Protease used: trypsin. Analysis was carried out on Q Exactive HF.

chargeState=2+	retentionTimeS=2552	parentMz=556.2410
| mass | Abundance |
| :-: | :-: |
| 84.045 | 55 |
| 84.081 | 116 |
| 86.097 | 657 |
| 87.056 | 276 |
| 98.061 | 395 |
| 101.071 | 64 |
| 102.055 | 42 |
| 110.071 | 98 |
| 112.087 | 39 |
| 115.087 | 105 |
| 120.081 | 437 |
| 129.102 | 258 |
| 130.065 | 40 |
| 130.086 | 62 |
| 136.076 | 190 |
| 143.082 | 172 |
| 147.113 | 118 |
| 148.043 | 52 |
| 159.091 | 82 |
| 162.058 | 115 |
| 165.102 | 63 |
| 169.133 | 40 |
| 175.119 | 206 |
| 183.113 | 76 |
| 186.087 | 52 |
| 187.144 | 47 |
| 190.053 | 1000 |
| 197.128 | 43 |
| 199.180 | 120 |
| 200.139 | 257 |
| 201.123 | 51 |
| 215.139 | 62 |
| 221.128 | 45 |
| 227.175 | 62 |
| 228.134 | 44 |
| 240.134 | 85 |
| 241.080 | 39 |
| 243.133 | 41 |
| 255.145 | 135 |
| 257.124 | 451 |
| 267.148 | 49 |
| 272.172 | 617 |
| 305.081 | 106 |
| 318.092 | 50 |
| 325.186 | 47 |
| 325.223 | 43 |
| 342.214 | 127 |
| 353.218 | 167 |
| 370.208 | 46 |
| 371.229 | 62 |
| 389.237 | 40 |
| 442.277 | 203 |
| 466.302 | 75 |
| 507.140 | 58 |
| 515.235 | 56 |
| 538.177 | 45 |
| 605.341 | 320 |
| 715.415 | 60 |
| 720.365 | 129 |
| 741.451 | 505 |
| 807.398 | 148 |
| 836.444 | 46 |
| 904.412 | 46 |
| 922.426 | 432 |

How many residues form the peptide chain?
9 residues in total.

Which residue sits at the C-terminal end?
R (arginine).

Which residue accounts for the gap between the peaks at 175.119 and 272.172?
The residue matching the gap of 97.053 is proline (P), residue mass 97.053.

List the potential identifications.
[+42.0106]-M[+15.9949]DSDYGIPR
Probability correct: 99%

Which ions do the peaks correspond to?
y1 +R at 175.12, y2 +P at 272.17, y4 +GI at 442.28, y5 +Y at 605.34, y6 +D at 720.37, y7 +S at 807.40, y8 +D at 922.43, b1 +[+42.0106]-M[+15.9949] at 190.05, b2 +D at 305.08, b4 +SD at 507.14, y2-NH3 at 255.15, y8-H2O at 904.41, b2-CH4SO at 241.08, a1 at 162.06, internal DSD at 318.09, imm. L/I at 86.10, imm. R-NH3 at 112.09, imm. Y at 136.08

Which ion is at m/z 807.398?
At m/z 807.398 the ion is y7, which denotes the last 7 residues (SDYGIPR), charge 1+.

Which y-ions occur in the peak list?
y1, y2, y4, y5, y6, y7 and y8.